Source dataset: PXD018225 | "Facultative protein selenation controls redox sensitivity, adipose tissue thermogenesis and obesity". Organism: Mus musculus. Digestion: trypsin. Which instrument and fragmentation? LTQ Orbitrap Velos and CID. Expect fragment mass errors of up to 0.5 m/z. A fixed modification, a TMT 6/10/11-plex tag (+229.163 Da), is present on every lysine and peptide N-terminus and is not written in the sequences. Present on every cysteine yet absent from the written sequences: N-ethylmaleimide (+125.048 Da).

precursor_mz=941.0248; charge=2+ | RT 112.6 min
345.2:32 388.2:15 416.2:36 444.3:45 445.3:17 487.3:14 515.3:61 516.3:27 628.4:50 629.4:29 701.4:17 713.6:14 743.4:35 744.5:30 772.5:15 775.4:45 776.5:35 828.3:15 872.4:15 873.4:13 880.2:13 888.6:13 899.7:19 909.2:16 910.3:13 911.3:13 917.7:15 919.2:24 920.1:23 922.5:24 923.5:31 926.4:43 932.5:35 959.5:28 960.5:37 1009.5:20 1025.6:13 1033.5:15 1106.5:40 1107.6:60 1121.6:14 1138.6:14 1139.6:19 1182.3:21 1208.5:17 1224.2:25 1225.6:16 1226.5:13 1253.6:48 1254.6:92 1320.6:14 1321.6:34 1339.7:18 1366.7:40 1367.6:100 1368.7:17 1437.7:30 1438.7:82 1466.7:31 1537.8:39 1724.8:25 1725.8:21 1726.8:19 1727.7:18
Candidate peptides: {"DAVLFFSESLVPTAR": "confident, 99%"}
Modified residues: only the fixed ones
Formula: C84[13C]4H138N19[15N]O25
Precursor error: +5.5 ppm
Intensity explained: 37%
Backbone bonds with an ion: 10 of 14
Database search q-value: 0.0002
Protein match: Stalled ribosome sensor GCN1 (Gcn1, E9PVA8)
Position in protein: 1997-2011
Species: Mus musculus
Observed mass: 1880.035 Da
Residues whose order the peaks leave open: L10-V11, P12-R15
Ions assigned: b1 (345.2), a2 (388.2), b2 (416.2), y4 (444.3), y4+i (445.3), a3 (487.3), b3 (515.3), b3+i (516.3), b4 (628.4), y7 (743.4), b5 (775.4), y8 (872.4), b6 (922.5), y9 (959.5), b7 (1009.5), y10 (1106.5), b8 (1138.6), b9 (1225.6), b9+i (1226.5), y11 (1253.6), b10-18 (1320.6), y12 (1366.7), b11 (1437.7)